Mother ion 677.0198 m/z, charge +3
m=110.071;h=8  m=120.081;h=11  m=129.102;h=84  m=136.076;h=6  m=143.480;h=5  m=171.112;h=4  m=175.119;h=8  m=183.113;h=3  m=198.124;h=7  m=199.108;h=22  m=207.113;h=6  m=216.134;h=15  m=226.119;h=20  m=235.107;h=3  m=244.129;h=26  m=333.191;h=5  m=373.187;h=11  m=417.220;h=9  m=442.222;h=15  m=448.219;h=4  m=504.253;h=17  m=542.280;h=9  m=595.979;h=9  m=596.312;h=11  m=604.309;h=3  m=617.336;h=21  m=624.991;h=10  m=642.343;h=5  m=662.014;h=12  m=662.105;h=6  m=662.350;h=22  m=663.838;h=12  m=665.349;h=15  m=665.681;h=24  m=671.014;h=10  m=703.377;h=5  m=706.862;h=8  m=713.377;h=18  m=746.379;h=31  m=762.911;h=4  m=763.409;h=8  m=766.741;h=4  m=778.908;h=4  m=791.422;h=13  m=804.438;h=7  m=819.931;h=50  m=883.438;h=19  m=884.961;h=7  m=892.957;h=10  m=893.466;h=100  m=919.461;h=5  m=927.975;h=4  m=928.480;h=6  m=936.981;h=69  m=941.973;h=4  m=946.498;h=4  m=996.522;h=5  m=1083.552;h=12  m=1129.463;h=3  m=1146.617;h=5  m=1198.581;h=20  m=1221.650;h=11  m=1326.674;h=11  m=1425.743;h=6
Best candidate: (cam)-VSFGGVVKDSLHELSGGQR
Match confidence: 80%
Close rivals: none
Neutral mass: 2028.038 Da
Ion assignments:
110.071 imm(H)
120.081 imm(F)
129.102 a1
175.119 y1
207.113 int SF-CO
216.134 a2
226.119 b2-H2O
235.107 int SF
244.129 b2
373.187 b3-H2O
417.220 y4
442.222 y8 2+
448.219 b4
504.253 y5
542.280 y10 2+
595.979 y17 3+
596.312 y17 3+ iso1
604.309 b6
617.336 y6
624.991 y18 3+
642.343 b12 2+
663.838 y12 2+
671.014 parent-H2O 3+
703.377 b7
706.862 b13 2+
713.377 y13 2+
746.379 y7
762.911 y14 2+
763.409 b14 2+
791.422 y15 2+
819.931 y16 2+
883.438 y8
893.466 y17 2+
919.461 b18-NH3 2+
927.975 b18 2+
928.480 b9-H2O
936.981 y18 2+
946.498 b9
996.522 y9
1083.552 y10
1146.617 b11
1198.581 y11
1326.674 y12
1425.743 y13

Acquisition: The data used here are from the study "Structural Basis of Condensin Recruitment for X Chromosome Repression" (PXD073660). The sample derives from Caenorhabditis elegans. Sample details: treatment: BS3 cross-linking; dose: 0.5 mM BS3; extract: in-gel trypsin digest of cross-linked bands. Protease used: trypsin. Instrument used: Orbitrap Ascend.